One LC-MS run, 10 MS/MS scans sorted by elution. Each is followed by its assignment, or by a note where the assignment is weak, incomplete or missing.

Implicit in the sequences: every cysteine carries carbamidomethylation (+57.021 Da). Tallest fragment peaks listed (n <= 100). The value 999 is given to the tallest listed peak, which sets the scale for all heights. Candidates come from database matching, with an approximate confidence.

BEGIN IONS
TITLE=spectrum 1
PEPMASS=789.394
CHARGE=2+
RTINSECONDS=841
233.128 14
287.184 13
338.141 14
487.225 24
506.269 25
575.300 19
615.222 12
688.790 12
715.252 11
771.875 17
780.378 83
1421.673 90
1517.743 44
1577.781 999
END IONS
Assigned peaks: 506.269 y4; 1421.673 y13; 487.225 b4; 780.378 precursor-H2O++; 1577.781 precursor
Proposed peptide: RSQDAAESARPYAR (60%) / none of these (40%)

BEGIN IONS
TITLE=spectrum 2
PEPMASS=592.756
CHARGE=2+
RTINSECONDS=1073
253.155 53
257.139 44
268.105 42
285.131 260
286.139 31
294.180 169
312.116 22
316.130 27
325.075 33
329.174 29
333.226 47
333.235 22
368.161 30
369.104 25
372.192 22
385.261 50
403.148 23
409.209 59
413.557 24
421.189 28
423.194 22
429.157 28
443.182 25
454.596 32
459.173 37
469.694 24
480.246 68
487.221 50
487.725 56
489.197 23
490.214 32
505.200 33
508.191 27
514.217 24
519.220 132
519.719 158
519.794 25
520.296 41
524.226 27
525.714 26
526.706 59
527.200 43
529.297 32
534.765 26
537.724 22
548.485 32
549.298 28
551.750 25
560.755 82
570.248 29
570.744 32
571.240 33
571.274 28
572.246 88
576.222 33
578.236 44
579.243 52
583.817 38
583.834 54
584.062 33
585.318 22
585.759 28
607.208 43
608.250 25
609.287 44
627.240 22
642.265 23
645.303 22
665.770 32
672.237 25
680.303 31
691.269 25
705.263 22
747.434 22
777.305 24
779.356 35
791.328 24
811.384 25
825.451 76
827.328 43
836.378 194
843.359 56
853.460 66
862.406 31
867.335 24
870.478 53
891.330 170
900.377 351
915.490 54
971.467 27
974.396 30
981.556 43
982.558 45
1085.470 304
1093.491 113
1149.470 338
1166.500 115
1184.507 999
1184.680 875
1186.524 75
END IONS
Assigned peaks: 294.180 y2 +FK; 409.209 y3 +D; 480.246 y4 +A; 609.287 y5 +E; 843.359 y7 +M[+15.9949]S; 900.377 y8 +G; 519.220 y9++ +H; 285.131 b2 +FH; 489.197 b4 +GM[+15.9949]; 576.222 b5 +S; 705.263 b6 +E; 891.330 b8 +AD; 779.356 y7-CH4SO; 836.378 y8-CH4SO; 487.221 y9-CH4SO++; 827.328 b8-CH4SO; 974.396 b9-CH4SO; 257.139 a2; 560.755 precursor-CH4SO++; 1184.507 precursor; 487.725 y9-CH4SO++ isotope; 519.719 y9++ isotope
Proposed peptide: FHGM[+15.9949]SEADFK (99%)

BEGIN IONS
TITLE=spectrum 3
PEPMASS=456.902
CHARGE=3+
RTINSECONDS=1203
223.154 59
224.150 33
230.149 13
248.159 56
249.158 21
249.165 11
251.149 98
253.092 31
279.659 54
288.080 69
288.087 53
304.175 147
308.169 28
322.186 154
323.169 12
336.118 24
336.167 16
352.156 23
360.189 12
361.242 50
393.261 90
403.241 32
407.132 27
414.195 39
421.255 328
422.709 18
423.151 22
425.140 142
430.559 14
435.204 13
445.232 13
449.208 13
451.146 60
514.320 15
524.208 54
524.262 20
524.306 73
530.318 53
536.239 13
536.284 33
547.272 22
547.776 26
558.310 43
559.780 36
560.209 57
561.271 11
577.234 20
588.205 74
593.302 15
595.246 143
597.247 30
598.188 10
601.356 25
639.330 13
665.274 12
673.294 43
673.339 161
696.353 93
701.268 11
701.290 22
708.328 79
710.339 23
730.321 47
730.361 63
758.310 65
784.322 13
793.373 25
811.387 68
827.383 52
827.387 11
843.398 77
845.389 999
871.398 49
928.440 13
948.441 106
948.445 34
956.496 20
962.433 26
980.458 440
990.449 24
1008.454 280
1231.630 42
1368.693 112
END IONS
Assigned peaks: 248.159 y2 +TK; 361.242 y3 +I; 524.306 y4 +Y; 639.330 y5 +D; 696.353 y6 +G; 811.387 y7 +D; 948.441 y8 +H; 524.262 y9++ +V; 559.780 y10++ +A; 1231.630 y11 +I; 251.149 b2 +HI; 322.186 b3 +A; 421.255 b4 +V; 558.310 b5 +H; 279.659 b5++; 673.339 b6 +D; 730.361 b7 +G; 845.389 b8 +D; 1008.454 b9 +Y; 561.271 b10++ +I; 230.149 y2-H2O; 793.373 y7-H2O; 304.175 b3-H2O; 403.241 b4-H2O; 827.383 b8-H2O; 414.195 b8-H2O++; 990.449 b9-H2O; 223.154 a2; 393.261 a4; 530.318 a5; 980.458 a9; 1368.693 precursor; 253.092 internal-HD; 288.080 internal-DGD; 308.169 internal-AVH; 336.118 internal-GDY; 425.140 internal-HDGD; 451.146 internal-DGDY
Proposed peptide: HIAVHDGDYITK (99%)

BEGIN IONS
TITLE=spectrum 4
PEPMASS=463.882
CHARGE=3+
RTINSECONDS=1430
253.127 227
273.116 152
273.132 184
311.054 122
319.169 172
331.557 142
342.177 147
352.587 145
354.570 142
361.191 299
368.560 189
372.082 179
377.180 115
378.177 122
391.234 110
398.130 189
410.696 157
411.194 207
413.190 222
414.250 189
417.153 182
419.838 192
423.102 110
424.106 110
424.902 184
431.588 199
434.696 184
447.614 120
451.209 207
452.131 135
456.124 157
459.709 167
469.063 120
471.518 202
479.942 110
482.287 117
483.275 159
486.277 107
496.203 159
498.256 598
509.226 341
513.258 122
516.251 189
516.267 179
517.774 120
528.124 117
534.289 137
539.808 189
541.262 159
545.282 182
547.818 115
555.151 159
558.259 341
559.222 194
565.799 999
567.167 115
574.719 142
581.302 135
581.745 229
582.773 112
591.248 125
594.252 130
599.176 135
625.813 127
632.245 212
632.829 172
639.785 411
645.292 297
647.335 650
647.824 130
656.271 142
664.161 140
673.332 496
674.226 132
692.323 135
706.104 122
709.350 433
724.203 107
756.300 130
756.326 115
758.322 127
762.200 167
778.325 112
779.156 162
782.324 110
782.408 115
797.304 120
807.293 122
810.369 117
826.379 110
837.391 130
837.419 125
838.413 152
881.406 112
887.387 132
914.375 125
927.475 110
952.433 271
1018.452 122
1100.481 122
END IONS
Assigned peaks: 361.191 y2 +WR; 498.256 y3 +H; 645.292 y4 +M[+15.9949]; 451.209 y6++ +QQ; 709.350 y5-CH4SO; 756.326 y5-NH3; 952.433 y7-CH4SO; 581.745 y8-NH3++
Proposed peptide: LPYDQQM[+15.9949]HWR (90%)

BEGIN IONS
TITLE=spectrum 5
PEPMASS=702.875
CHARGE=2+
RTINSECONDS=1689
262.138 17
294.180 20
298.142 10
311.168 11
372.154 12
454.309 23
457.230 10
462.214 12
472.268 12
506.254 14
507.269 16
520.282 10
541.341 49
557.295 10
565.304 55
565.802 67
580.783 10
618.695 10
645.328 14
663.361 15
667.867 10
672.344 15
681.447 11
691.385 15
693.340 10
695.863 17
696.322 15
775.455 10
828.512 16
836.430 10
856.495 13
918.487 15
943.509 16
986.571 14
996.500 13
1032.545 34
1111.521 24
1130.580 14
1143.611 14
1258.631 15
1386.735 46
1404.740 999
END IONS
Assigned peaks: 262.138 y2 +DK; 462.214 y4 +AE; 696.322 y6 +FS; 454.309 b4; 541.341 b5 +S; 856.495 b8 +PAF; 472.268 b9++ +S; 1143.611 b11 +AE; 1258.631 b12 +D; 1404.740 precursor
Proposed peptide: RLIASPAFSAEDK (90%)

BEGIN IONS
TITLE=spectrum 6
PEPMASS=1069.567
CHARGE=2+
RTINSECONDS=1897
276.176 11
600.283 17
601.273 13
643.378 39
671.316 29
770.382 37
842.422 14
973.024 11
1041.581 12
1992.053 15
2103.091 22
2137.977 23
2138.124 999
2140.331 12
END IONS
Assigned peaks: 643.378 y6; 600.283 b5; 671.316 b6 +A; 770.382 b7 +V; 1992.053 b20; 2138.124 precursor
Proposed peptide: GHYELAVAGLSGKPDPTAVQK (90%)

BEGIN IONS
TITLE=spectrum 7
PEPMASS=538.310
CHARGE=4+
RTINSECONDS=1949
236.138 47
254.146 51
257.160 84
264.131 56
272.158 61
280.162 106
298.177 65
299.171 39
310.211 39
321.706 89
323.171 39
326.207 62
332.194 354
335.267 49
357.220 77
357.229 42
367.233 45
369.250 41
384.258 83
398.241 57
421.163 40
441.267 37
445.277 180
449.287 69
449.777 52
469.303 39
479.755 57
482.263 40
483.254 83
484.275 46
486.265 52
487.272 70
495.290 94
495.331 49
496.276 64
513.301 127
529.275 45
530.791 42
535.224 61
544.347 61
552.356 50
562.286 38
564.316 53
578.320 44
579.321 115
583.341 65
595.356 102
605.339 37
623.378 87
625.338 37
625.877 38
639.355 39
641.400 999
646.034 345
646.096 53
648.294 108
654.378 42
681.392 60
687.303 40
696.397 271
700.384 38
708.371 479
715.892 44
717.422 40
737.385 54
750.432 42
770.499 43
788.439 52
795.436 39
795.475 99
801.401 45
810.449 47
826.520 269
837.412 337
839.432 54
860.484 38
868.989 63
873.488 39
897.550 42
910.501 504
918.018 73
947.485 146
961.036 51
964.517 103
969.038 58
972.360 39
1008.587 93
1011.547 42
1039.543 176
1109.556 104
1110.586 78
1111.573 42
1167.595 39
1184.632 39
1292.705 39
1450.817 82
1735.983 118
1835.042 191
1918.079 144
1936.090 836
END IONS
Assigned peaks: 332.194 y3 +GQK; 445.277 y4 +L; 544.347 y5 +V; 641.400 y6 +P; 826.520 y8 +GK; 897.550 y9 +A; 449.287 y9++; 1450.817 y14; 484.275 y14+++; 1735.983 y16 +ER; 579.321 y16+++; 1835.042 y17 +V; 918.018 y17++; 1936.090 y18 +T; 646.034 y18+++; 257.160 y2-H2O; 1008.587 y10-H2O; 1918.079 y18-H2O; 298.177 b3-H2O; 795.436 b15-NH3++; 299.171 internal-LGQ; 310.211 internal-PLV; 367.233 internal-PVLG; 398.241 internal-VLGQ; 486.265 internal-TVER; 495.290 internal-PVLGQ
Proposed peptide: TITVERPLVDEAGKPVLGQK (99%)

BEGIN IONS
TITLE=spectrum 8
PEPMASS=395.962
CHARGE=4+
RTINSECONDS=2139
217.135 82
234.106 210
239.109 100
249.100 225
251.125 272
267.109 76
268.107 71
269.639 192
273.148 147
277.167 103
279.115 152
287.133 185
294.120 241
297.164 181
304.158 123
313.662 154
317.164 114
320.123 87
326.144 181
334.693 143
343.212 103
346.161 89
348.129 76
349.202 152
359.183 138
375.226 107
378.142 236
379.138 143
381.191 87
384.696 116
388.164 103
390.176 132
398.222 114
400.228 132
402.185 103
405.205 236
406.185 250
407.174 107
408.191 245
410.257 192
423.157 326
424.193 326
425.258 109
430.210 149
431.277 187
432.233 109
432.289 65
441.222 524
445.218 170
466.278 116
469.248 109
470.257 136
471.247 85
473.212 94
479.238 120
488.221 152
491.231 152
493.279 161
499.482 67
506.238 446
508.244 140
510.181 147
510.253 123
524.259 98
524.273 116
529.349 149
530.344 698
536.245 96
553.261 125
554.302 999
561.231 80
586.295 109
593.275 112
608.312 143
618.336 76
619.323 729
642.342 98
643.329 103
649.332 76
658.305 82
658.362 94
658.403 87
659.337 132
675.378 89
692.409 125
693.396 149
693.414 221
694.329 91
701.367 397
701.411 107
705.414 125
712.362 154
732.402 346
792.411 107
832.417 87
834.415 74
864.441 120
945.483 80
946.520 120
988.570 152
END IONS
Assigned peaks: 304.158 y2 +ER; 441.222 y3 +H; 554.302 y4 +I; 701.367 y5 +F; 832.417 y6 +M; 945.483 y7 +L; 375.226 b6++; 287.133 y2-NH3; 424.193 y3-NH3; 408.191 y6-NH3++; 506.238 b4-NH3; 618.336 b5-H2O; 619.323 b5-NH3; 732.402 b6-NH3; 432.233 b7-NH3++
Proposed peptide: KQHELLMFIHER (99%)

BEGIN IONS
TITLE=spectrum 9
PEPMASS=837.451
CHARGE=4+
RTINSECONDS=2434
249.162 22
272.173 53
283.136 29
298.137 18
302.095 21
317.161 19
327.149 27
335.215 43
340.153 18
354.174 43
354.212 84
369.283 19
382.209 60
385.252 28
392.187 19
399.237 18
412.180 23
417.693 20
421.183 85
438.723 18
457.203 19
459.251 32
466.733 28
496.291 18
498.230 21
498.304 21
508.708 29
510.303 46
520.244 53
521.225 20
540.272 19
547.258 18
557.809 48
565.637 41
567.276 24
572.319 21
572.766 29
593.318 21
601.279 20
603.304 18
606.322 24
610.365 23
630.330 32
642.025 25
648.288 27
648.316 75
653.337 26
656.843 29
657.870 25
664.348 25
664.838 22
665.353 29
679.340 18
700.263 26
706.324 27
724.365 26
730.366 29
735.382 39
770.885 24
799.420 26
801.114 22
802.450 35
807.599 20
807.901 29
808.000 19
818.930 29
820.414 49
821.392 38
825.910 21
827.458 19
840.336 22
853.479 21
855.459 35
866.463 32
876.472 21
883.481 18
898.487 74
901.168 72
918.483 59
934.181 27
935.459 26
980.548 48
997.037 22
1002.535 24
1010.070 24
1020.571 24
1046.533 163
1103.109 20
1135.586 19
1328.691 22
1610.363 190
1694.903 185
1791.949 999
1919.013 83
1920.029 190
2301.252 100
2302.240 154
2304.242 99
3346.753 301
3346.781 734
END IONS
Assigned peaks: 385.252 y3 +PIR; 335.215 y6++ +AGR; 799.420 y15++; 1694.903 y16 +P; 565.637 y16+++; 1791.949 y17 +P; 1920.029 y18 +K; 1010.070 y19++ +V; 2301.252 y22 +PNA; 412.180 b5; 648.316 b7 +HV; 417.693 b8++ +W; 1046.533 b10 +LV; 1328.691 b13 +PNA; 664.838 b13++; 866.463 b17-H2O++; 3346.781 precursor; 382.209 internal-VPNA; 399.237 internal-VWL; 421.183 internal-PADH; 496.291 internal-WLVP; 498.304 internal-VWLV; 510.303 internal-PNAVK; 2302.240 y22 isotope
Proposed peptide: GAPADHVWLVPNAVKPPGVEAQPFAEAGRPIR (90%)

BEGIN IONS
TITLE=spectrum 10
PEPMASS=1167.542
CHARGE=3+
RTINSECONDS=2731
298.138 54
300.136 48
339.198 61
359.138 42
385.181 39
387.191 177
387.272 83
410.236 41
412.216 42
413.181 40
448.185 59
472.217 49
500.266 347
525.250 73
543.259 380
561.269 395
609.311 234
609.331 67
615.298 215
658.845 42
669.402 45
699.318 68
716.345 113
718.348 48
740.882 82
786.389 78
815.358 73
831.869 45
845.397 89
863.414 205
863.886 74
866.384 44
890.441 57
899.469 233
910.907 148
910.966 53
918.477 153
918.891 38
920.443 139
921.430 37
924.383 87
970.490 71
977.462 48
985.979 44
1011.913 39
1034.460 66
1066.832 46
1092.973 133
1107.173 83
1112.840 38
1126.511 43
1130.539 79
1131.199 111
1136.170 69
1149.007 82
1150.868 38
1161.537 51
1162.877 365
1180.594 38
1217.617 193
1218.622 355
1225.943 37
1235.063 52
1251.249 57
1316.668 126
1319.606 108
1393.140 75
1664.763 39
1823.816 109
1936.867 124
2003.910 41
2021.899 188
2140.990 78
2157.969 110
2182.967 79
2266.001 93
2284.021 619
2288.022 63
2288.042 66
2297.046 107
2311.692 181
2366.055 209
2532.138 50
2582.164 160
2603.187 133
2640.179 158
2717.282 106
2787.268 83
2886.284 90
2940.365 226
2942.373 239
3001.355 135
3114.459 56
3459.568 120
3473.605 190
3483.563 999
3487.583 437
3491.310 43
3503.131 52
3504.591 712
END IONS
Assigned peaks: 387.272 y3 +IVR; 918.477 y8; 1217.617 y11 +PAM; 609.311 y11++; 1316.668 y12 +V; 658.845 y12++; 2140.990 y21; 2940.365 y28; 448.185 b5; 561.269 b6 +I; 786.389 b8 +PQ; 899.469 b9 +I; 970.490 b10 +A; 1130.539 b11 +C; 2021.899 b21; 2284.021 b23 +YV; 543.259 b6-H2O; 2003.910 b21-H2O; 2266.001 b23-H2O; 1161.537 precursor-H2O+++; 300.136 internal-PAM; 410.236 internal-PQIA
Proposed peptide: MSAASIPQIACVMGSCTAGGAYVPAMSDETVIVR (90%)

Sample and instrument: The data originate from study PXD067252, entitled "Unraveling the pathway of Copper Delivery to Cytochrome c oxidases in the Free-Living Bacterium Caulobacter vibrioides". organism=Caulobacter vibrioides NA1000. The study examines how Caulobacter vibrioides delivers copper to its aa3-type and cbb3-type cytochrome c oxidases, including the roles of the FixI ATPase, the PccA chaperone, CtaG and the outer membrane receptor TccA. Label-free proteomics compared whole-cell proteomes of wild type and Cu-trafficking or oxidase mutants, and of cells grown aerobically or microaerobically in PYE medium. The sample: strain: NA1000; material: whole cells. The enzyme used for digestion was trypsin. The instrument used was timsTOF Pro.